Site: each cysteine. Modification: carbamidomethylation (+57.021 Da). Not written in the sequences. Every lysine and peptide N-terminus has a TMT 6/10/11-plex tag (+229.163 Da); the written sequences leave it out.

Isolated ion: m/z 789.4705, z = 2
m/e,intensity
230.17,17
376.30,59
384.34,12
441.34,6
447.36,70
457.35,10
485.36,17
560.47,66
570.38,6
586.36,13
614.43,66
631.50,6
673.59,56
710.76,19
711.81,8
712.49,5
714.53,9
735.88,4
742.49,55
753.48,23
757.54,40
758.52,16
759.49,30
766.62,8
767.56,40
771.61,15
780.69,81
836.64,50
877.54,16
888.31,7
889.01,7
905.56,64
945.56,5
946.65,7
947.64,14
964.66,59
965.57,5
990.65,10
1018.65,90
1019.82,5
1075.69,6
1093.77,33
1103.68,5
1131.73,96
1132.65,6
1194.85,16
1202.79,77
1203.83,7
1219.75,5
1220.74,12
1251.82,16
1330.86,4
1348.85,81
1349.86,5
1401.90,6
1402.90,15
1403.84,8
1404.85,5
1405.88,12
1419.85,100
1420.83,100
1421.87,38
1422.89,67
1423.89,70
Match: PGTEQYLLAK
How sure: secure
Lower-ranked matches: none
Theoretical neutral mass: 1576.9230 Da; Matched intensity: 58%; Cleavages seen: 9 of 9; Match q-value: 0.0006; Protein match: Sorting nexin-9 (SNX9, Q9Y5X1); Protein positions: 214-223; Protein's organism: Homo sapiens; Residues the ladder does not order: none
Interpreted peaks: 376.30 = y1, 384.34 = b2, 447.36 = y2, 457.35 = a3, 485.36 = b3, 560.47 = y3, 586.36 = a4, 614.43 = b4, 673.59 = y4, 714.53 = a5, 742.49 = b5, 780.69 = precursor-H2O++, 836.64 = y5, 877.54 = a6, 905.56 = b6, 946.65 = y6-H2O, 947.64 = y6-NH3, 964.66 = y6, 965.57 = y6 isotope, 990.65 = a7, 1018.65 = b7, 1019.82 = b7 isotope, 1075.69 = y7-H2O, 1093.77 = y7, 1103.68 = a8, 1131.73 = b8, 1132.65 = b8 isotope, 1194.85 = y8, 1202.79 = b9, 1203.83 = b9 isotope, 1251.82 = y9

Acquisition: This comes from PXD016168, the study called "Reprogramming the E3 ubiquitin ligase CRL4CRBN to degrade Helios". Taxon: Homo sapiens. Proteins were digested with trypsin. Measured on Orbitrap Fusion Lumos (CID). Fragments were measured at unit resolution, so match them within 0.5 m/z.